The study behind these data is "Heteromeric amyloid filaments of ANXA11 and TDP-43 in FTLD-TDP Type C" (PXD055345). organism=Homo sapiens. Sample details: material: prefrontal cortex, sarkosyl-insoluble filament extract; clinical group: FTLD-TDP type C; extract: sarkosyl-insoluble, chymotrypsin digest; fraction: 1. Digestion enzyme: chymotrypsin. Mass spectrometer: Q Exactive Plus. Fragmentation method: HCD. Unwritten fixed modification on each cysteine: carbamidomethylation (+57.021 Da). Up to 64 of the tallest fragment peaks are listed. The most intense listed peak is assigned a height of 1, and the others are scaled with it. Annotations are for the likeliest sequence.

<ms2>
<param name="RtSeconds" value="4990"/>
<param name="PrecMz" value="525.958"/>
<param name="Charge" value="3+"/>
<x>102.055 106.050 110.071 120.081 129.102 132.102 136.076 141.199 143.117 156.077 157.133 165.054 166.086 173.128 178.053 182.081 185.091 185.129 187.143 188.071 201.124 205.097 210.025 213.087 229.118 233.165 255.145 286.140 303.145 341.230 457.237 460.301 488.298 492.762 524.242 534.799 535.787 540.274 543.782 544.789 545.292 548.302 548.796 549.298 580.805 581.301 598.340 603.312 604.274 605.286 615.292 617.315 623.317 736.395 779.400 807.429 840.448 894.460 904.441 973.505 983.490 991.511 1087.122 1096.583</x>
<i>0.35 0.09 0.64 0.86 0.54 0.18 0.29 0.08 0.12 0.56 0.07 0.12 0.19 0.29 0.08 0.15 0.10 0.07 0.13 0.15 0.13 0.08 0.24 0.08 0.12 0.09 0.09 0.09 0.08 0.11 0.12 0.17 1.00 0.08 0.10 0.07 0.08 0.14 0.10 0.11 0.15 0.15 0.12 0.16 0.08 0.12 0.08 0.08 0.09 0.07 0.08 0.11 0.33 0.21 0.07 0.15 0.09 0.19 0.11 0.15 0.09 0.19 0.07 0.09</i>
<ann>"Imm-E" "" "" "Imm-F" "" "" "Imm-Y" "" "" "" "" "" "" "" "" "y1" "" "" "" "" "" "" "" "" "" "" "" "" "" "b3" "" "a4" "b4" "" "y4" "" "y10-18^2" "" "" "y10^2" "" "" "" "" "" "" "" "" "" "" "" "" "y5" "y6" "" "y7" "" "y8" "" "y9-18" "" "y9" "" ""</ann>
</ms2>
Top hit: RALFPPSAIVREGY (secure)
Calculated mass: 1574.8569 Da; Backbone bonds with an ion: 9 of 13; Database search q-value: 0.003; Protein's organism: Homo sapiens; Specificity: one end was not made by the enzyme; Residues the ladder does not order: R1-L3, R11-G13